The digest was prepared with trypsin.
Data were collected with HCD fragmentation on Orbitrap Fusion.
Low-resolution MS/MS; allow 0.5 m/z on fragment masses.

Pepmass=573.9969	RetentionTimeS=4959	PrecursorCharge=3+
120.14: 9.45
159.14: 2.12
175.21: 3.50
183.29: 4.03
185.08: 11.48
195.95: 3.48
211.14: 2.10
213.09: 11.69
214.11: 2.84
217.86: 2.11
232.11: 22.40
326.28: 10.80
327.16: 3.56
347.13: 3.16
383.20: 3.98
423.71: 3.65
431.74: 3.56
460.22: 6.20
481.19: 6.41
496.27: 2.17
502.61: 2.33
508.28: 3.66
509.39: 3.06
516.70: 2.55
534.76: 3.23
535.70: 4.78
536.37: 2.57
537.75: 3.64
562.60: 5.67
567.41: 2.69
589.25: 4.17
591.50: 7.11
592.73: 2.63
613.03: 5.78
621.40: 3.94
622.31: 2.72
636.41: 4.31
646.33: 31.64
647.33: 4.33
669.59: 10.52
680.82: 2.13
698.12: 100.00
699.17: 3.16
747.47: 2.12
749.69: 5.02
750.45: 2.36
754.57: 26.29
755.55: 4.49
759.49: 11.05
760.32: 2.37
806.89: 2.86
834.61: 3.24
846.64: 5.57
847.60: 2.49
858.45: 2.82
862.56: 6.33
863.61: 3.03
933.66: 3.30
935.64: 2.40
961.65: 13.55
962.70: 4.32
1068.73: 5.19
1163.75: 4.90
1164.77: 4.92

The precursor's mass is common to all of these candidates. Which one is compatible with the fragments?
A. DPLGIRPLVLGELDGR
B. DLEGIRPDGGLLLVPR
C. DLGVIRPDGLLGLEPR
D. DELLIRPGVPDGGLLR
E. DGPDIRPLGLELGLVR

A; DPLGIRPLVLGELDGR.

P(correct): 0.99
Fragment annotation:
175.21  y1
185.08  a2
213.09  b2
232.11  y2
326.28  b3
347.13  y3
383.20  b4
460.22  y4
496.27  b5
589.25  y5
613.03  y11++
646.33  y6
647.33  y6 iso1
669.59  y12++
698.12  y13++
754.57  y14++
759.49  y7
760.32  y7 iso1
858.45  y8
862.56  b8
863.61  b8 iso1
961.65  b9
962.70  b9 iso1
1068.73  y10